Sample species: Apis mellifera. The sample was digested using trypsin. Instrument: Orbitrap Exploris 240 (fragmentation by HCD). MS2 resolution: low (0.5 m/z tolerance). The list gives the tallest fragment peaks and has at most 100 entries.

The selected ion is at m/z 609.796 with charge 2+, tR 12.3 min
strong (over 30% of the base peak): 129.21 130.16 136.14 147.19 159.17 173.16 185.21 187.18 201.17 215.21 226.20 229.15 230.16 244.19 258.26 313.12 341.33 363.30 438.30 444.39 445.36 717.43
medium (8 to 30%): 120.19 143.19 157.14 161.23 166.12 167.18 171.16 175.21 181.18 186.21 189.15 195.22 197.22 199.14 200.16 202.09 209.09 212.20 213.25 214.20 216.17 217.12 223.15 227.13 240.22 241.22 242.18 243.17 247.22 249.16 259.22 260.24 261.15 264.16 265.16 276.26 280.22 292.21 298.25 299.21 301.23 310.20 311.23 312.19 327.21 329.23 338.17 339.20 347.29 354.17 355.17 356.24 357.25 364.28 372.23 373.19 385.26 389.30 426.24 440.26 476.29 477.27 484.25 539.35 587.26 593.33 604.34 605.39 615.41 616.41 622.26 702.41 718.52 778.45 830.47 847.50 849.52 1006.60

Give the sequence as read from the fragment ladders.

From precursor m/z 609.796 and charge 2+, the neutral mass comes to 1217.577 Da.

y ladder from the C-terminus, baseline water + proton = 19.018:
y1 147.19: +128.17 = K/Q
y2 276.26: +129.07 = E
y3 363.30: +87.04 = S
y4 476.29: +112.99 = L/I
y5 604.34: +128.05 = K/Q
y6 717.43: +113.09 = L/I
From the end of the y ladder to the whole peptide (MH+): 501.15 = a gap (residues unknown)

b series from the N-terminal end, starting value H+ (1.007):
b2 244.19: +243.18 = a gap that could be D + K/Q, or E + N, or G + W, or R + S
b? 615.41: +371.22 = a gap (residues unknown)

The complement of y 717.43 lies 257.97 from b 244.19: a gap consistent with E + E

Sequence with mass gaps: [gap 243.18][gap 257.97]L(K/Q)LSE(K/Q). Read L as L or I.

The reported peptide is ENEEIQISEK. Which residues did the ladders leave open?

EN accounts for the 243.18 gap (calc. 243.086).
EE accounts for the 257.97 gap (calc. 258.085).
Total: 1217.578 Da calculated, 1217.577 Da from the precursor.

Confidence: confident
Matched peaks: [(147.19, "y1+"), (276.26, "y2+"), (363.30, "y3+"), (476.29, "y4+"), (604.34, "y5+"), (717.43, "y6+"), (244.19, "b2+"), (615.41, "b5+"), (129.21, "y1-H2O+"), (226.20, "b2-H2O+"), (355.17, "b3-H2O+"), (484.25, "b4-H2O+")]